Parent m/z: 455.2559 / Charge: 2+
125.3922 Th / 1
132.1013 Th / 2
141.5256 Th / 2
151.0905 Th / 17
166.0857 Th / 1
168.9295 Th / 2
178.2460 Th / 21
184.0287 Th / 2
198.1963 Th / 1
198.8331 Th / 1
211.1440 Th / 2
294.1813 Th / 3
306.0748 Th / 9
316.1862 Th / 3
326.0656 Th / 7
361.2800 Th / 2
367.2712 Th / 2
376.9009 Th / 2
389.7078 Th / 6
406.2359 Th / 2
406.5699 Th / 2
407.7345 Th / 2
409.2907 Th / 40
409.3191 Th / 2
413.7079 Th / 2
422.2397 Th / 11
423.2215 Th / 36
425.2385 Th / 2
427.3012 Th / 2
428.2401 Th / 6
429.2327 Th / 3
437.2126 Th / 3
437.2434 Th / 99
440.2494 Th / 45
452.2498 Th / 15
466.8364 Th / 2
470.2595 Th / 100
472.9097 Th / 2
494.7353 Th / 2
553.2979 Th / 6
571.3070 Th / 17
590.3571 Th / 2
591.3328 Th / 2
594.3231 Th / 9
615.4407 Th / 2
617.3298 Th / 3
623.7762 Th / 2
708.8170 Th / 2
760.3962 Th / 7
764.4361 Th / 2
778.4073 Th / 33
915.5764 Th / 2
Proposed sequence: QPITPGPSI (prob. 99%)
PTMs: none
Formula: C41H68N10O13
Calculated monoisotopic mass: 908.4967 Da
Share of listed intensity explained: 52%
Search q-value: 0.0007
Protein match: Lysine-specific histone demethylase 1A (KDM1A, O60341)
Protein positions: 778-786
Taxon: Homo sapiens
Measured neutral mass: 908.497 Da
Stretches of unproven order: Q1-I3, P5-G6, P7-S8
Peak assignments:
* 132.10 = y1
* 211.14 = internal PI
* 316.19 = y3
* 422.24 = b4-H2O
* 423.22 = b4-NH3
* 440.25 = b4
* 452.25 = y5-H2O
* 470.26 = y5
* 553.30 = y6-H2O
* 571.31 = y6
* 594.32 = b6
* 760.40 = b8-H2O
* 778.41 = b8

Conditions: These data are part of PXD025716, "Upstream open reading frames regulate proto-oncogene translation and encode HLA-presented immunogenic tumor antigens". The sample was obtained from Homo sapiens. Sample conditions: material: CD34-enriched hematopoietic progenitor cells from mobilized blood; clinical group: benign (no hematological malignancy); extract: HLA class I peptides (W6/32 immunoaffinity); method: nano-LC-MS/MS, Orbitrap Fusion Lumos, CID, positive. No protease digestion was performed before the peptides were measured. The fragments were produced by CID.